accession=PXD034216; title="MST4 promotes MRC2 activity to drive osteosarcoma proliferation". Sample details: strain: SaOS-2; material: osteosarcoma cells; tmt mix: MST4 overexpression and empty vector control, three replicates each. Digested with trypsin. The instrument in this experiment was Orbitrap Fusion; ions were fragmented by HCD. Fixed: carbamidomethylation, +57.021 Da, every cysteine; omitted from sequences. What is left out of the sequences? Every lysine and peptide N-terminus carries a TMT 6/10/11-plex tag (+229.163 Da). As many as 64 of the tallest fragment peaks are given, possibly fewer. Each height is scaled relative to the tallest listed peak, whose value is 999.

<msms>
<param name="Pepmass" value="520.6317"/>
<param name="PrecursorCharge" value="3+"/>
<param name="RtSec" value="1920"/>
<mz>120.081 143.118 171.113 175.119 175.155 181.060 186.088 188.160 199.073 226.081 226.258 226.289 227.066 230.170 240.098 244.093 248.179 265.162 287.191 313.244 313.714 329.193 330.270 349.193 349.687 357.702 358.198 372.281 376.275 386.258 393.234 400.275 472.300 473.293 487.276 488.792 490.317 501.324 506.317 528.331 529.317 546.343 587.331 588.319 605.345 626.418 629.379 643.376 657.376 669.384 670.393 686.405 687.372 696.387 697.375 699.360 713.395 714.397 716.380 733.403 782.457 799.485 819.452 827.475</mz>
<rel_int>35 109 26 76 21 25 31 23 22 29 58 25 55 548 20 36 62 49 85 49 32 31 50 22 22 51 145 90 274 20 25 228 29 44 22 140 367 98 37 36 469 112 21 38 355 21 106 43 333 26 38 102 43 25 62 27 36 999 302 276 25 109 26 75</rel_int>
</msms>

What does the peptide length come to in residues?
10 amino acid residues.

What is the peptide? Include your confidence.
  GLEQGIQDNK (prob. 0.99)

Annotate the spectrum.
mz,ion
714.397,b5
230.170,intact tag
529.317,b3
490.317,y2
605.345,y3
657.376,b4
716.380,y4-NH3
733.403,y4
376.275,y1
400.275,b2
358.198,y4-H2O 2+
799.485,a6
143.118,GI-CO internal
629.379,a4
686.405,a5
501.324,a3
372.281,a2
287.191,b1
827.475,b6
697.375,b5-NH3
473.293,y2-NH3
588.319,y3-NH3
244.093,QD internal
186.088,QG internal
171.113,GI internal
696.387,b5-H2O
587.331,y3-H2O